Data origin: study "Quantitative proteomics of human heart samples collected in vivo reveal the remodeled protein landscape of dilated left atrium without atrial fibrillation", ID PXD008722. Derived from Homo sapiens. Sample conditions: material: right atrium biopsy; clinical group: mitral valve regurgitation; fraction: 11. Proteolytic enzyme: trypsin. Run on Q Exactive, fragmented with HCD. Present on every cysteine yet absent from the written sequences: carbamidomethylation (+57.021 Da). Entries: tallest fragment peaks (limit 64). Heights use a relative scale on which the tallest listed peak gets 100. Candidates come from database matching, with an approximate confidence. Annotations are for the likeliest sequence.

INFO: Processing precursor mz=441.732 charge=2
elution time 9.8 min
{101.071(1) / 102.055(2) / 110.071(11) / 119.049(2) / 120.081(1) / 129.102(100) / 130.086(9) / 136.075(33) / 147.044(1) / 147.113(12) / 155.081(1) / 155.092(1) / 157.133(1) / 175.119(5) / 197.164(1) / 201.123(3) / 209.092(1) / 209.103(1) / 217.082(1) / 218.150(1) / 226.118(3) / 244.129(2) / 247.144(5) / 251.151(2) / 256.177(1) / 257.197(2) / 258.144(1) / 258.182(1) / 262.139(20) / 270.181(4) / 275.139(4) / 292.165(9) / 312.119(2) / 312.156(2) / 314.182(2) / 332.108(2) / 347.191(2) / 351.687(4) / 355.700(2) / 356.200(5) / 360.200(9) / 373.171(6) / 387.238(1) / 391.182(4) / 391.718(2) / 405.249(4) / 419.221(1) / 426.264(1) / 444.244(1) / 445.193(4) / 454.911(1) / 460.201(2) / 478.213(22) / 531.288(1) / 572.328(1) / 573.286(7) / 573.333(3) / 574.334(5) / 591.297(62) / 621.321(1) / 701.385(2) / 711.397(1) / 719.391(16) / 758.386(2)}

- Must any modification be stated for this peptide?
  No reportable modification.

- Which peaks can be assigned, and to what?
  - y1, 147.113
- y2, 262.139
- y3, 391.182
- y4, 478.213
- y5, 591.297
- y6, 719.391
- y6^2, 360.200
- b2, 292.165
- b3, 405.249
- b5, 621.321
- y1-H2O, 129.102
- y1-NH3, 130.086
- y2-H2O, 244.129
- y3-H2O, 373.171
- y4-H2O, 460.201
- y5-H2O, 573.286
- y6-H2O, 701.385
- y6-NH3^2, 351.687
- b2-NH3, 275.139
- b3-H2O, 387.238
- internal LS, 201.123
- internal SE, 217.082
- internal SED, 332.108
- internal LSED, 445.193
- imm(E), 102.055
- imm(Y), 136.075

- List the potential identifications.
  YKLSEDK
Confidence: secure

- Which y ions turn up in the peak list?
  y1, y2, y3, y4, y5 and y6.

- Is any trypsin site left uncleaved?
  Cleavage did not occur after K2; the total is 1.

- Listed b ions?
  b2, b3 and b5.